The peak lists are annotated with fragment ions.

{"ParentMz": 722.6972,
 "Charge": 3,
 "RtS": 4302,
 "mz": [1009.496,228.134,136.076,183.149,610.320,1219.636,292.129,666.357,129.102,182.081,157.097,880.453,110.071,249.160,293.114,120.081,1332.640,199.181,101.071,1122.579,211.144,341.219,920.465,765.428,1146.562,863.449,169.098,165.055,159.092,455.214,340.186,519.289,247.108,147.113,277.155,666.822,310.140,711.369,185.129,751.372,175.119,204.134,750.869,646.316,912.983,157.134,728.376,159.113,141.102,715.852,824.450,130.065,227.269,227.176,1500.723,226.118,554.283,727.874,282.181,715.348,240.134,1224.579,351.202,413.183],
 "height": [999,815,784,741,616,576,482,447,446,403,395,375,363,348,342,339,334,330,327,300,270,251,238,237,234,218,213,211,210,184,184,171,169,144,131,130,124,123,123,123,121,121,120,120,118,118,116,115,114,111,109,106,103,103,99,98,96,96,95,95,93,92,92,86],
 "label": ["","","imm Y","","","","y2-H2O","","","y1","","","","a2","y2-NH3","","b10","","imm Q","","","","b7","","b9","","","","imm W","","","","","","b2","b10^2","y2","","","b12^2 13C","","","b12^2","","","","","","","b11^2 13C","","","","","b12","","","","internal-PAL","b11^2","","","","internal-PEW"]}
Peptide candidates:
1. IYDQMLRPEWPALGSVQY [0.90]
Modified residues: none; Elemental formula: C100H148N24O28S; Error: +3.8 ppm; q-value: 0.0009; Cleavage: one end was not made by the enzyme; Order taken from the database: I1-Y2, D3-R7, P8-E9, L13-V16

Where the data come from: Proteins were subjected to digestion with trypsin. Fragmentation = HCD.